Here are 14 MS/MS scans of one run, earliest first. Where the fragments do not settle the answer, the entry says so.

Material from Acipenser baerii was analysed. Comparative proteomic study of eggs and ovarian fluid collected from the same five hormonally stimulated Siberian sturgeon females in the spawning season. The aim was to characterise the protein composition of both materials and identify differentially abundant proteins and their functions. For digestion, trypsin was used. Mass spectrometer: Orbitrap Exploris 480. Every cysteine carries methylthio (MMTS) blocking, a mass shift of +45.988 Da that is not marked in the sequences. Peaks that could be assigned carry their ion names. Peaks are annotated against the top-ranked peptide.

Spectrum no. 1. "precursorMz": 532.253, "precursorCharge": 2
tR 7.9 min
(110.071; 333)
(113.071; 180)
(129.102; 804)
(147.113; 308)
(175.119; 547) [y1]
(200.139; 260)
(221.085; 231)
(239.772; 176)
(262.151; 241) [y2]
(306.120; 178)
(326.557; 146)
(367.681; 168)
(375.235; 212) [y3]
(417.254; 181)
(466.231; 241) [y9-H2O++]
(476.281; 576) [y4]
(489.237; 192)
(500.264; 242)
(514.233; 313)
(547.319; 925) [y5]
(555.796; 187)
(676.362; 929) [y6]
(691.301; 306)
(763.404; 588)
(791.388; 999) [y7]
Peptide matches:
  GGGTDEATLSR, 98%

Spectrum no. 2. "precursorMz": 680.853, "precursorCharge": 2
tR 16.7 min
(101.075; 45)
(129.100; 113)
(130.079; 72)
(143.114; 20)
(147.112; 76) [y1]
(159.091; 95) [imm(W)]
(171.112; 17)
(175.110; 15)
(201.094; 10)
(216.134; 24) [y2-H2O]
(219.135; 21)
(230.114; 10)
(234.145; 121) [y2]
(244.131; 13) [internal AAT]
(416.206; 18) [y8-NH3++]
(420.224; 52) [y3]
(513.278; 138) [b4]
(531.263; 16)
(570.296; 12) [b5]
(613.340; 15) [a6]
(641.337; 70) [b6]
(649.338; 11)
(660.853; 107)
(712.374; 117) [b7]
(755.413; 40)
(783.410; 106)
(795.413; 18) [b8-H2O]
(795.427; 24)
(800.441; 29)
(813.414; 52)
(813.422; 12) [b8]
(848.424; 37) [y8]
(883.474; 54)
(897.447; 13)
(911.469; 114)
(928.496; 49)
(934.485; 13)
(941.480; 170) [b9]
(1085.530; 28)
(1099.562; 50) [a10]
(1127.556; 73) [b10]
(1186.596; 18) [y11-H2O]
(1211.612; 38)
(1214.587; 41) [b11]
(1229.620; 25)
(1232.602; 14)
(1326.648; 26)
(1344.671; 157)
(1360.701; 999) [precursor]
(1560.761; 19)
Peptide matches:
  RLQDGAATQWSK, 90%

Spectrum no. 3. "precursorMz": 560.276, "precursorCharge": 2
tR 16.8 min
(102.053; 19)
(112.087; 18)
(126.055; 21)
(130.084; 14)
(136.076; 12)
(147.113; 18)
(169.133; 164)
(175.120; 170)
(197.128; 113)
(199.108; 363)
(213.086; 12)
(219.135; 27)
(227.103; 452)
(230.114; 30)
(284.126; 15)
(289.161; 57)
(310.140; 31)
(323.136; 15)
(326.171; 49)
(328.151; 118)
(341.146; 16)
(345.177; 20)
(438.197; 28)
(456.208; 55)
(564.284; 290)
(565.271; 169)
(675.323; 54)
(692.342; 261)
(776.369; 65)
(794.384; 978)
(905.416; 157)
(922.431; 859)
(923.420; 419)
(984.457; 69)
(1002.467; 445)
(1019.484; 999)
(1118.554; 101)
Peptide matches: unassigned

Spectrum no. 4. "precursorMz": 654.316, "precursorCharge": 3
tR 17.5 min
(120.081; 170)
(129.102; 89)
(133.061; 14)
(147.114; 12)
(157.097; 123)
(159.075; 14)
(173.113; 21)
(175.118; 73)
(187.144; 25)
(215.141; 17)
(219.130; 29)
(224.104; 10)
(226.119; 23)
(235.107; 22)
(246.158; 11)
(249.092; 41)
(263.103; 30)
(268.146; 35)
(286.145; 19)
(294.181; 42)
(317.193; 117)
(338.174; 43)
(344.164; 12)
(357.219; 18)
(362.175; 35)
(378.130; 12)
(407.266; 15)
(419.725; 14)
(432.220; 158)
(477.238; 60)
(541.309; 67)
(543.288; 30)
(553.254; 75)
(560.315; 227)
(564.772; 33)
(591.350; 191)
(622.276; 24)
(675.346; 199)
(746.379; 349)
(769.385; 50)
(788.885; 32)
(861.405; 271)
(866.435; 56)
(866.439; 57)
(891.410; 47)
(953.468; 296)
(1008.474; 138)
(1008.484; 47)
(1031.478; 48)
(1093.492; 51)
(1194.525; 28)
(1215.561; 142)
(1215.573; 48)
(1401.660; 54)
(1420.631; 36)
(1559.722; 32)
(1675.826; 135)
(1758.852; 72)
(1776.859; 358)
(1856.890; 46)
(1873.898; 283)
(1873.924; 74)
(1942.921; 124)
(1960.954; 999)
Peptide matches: none found

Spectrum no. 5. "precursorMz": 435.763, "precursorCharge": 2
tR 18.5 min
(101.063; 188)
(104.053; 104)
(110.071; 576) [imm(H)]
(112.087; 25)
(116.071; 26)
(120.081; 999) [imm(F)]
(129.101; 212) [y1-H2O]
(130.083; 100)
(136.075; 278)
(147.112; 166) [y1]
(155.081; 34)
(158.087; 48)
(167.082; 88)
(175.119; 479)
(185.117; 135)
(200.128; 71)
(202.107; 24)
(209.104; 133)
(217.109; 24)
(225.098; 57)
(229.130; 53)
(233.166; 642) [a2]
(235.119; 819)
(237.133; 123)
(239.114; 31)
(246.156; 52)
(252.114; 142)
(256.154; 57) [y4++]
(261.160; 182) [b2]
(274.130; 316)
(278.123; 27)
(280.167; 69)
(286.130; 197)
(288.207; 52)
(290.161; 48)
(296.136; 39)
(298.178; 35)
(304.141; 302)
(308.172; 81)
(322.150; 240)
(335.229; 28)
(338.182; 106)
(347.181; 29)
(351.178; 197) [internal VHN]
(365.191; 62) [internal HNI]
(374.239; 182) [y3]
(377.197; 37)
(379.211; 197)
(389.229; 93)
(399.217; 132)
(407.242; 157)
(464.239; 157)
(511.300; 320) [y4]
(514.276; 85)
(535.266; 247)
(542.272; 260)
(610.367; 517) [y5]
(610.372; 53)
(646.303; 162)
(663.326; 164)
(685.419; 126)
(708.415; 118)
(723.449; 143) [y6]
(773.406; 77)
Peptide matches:
  FLVHNIK, 80%
  something unlisted, 20%

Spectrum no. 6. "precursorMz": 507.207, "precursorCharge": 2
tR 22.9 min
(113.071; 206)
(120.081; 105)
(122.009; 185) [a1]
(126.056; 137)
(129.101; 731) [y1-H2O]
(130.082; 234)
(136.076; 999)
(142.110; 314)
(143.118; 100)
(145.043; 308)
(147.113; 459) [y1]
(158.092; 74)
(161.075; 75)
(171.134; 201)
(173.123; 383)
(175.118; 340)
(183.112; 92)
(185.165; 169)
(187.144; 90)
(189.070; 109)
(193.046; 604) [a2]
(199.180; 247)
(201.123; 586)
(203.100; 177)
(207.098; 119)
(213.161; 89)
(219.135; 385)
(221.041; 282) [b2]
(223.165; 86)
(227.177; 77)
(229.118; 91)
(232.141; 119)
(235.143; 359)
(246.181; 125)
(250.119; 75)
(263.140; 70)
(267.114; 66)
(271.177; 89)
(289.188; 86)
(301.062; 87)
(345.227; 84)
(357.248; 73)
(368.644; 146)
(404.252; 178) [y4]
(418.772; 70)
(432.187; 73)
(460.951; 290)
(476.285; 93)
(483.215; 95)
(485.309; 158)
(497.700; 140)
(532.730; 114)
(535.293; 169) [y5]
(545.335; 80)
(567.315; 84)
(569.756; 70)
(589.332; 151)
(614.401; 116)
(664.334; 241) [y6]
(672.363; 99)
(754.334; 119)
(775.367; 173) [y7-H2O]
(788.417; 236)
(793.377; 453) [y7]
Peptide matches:
  CAEEMGLSK, 85%
  something unlisted, 15%

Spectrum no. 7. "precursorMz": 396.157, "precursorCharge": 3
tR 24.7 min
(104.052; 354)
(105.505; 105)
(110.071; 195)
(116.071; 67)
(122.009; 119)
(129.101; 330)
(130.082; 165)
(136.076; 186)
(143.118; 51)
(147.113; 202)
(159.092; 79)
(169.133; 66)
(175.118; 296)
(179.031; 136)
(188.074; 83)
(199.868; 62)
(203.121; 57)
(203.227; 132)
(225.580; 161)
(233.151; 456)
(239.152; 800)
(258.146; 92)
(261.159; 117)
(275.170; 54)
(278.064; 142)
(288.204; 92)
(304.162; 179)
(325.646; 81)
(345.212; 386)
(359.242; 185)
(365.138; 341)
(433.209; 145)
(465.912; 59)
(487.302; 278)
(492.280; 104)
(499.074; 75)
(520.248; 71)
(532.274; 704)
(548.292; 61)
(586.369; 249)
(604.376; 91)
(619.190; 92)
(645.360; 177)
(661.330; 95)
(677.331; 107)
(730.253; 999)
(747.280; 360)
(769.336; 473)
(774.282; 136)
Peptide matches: not identified

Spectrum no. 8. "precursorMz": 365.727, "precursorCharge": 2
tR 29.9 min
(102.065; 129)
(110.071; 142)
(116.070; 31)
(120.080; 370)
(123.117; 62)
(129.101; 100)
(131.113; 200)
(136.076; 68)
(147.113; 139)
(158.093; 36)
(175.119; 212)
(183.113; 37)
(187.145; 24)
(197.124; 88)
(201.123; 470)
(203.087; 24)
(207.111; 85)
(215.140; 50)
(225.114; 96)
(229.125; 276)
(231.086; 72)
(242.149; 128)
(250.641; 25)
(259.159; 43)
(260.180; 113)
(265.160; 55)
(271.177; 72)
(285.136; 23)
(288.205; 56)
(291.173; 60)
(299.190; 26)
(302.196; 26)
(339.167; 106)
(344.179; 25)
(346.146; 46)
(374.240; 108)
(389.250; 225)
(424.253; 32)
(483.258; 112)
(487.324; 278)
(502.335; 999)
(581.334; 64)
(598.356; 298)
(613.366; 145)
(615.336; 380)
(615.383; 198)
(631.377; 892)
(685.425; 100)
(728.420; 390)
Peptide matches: no confident match

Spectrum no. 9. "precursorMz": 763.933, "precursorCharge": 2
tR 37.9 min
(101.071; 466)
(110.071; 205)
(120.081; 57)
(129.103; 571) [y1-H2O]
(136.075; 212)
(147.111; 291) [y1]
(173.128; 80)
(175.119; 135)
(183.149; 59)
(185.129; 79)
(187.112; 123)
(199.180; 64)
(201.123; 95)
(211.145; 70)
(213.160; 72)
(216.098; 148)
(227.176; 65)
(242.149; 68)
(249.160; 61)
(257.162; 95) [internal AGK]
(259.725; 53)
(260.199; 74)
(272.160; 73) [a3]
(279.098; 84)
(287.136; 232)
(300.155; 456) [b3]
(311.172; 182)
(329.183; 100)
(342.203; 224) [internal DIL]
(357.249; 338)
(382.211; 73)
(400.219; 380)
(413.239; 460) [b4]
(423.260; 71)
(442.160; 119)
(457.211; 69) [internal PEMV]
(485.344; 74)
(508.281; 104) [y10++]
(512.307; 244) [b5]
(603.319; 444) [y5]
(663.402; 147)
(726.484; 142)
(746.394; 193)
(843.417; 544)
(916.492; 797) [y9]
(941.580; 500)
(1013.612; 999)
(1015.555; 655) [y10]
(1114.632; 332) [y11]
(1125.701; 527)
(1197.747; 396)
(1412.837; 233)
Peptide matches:
  ADILVVGAGKPEMVK, 90%
Another precursor seems to contribute: LSQALASQLQKPIK, charge 2, m/z 762.96; its peaks: b2 201.123, y2 260.199, b3 329.183, y3 357.249, b4 400.219, y4 485.344, y6 726.484, y8 941.580, y10 1125.701

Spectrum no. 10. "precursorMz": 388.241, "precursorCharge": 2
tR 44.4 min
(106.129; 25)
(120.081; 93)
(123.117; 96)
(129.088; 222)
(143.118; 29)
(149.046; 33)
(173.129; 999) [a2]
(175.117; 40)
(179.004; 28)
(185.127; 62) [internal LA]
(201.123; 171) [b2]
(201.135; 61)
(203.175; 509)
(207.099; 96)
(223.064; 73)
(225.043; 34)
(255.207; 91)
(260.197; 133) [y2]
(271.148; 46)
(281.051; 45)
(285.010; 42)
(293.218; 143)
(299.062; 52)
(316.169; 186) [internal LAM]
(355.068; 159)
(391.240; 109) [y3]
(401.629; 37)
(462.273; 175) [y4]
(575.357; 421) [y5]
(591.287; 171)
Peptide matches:
  TVLAMLK, 75%
  something unlisted, 25%

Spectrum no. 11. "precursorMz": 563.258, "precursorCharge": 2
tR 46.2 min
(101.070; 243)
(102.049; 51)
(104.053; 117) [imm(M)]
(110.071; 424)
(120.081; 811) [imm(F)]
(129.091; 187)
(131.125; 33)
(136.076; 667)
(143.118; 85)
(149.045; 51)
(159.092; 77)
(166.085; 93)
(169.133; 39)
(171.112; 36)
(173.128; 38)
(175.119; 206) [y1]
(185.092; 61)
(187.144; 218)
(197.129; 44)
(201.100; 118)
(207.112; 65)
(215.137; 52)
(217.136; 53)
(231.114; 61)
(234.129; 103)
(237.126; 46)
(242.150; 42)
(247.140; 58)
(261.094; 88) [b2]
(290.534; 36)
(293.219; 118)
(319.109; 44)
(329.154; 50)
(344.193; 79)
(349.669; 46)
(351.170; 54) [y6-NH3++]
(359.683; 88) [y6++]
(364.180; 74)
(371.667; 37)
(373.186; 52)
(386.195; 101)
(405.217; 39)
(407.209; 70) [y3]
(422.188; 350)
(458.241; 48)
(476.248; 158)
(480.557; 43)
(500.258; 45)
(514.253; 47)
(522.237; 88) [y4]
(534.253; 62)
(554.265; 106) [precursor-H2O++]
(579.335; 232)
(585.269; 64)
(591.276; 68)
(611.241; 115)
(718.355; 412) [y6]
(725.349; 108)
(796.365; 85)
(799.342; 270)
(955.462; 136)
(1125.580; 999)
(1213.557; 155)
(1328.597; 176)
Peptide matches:
  EMFPVDTMR, 65%
  something unlisted, 35%

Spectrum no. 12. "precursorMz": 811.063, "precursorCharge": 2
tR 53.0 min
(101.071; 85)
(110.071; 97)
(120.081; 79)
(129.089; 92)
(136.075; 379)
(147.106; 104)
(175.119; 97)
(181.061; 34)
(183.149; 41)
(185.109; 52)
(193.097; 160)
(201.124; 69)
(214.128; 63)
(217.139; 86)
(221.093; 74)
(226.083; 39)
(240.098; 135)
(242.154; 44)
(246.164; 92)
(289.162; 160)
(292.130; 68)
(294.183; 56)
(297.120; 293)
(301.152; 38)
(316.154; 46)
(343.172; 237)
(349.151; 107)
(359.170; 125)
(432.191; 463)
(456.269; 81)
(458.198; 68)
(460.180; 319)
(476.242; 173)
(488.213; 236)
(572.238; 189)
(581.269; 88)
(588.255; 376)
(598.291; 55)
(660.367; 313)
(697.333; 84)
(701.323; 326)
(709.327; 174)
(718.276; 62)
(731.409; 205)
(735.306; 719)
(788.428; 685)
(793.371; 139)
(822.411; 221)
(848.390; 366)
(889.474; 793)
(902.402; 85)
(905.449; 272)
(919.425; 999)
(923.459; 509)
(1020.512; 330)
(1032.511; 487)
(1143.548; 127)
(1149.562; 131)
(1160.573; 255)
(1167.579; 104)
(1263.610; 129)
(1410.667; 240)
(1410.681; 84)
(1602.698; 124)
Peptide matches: unidentified

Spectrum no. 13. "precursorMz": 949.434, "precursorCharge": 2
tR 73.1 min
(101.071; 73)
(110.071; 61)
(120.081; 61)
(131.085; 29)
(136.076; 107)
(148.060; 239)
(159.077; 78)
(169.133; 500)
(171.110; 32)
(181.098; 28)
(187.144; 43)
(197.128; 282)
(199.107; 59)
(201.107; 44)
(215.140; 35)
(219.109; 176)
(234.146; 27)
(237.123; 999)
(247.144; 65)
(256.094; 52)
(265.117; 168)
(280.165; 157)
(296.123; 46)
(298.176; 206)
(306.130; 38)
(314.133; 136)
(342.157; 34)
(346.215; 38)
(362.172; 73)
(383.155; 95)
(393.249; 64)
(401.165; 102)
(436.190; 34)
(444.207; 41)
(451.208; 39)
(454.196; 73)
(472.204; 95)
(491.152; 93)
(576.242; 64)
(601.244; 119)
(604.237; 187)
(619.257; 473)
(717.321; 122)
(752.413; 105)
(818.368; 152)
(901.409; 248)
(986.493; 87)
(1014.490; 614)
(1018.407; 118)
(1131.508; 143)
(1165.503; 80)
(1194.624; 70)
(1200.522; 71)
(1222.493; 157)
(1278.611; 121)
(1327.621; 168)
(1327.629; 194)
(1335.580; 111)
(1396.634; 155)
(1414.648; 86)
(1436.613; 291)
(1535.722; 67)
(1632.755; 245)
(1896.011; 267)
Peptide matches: not identified

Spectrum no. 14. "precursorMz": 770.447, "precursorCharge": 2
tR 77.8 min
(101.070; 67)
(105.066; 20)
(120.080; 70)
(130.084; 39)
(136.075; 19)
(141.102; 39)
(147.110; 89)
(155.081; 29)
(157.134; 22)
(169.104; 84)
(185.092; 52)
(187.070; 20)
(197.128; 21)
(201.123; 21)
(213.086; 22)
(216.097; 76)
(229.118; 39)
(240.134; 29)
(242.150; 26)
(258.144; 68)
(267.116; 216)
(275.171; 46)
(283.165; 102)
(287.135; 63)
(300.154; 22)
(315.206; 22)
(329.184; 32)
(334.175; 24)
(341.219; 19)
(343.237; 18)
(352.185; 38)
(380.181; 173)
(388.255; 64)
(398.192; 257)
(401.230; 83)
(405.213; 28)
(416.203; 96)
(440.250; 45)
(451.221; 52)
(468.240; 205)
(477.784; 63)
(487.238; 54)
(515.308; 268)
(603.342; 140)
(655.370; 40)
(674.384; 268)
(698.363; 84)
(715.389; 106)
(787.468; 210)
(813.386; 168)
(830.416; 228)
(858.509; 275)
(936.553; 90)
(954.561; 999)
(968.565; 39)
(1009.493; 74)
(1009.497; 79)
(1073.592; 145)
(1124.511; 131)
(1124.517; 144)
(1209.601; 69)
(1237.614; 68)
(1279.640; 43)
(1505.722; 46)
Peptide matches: no reliable match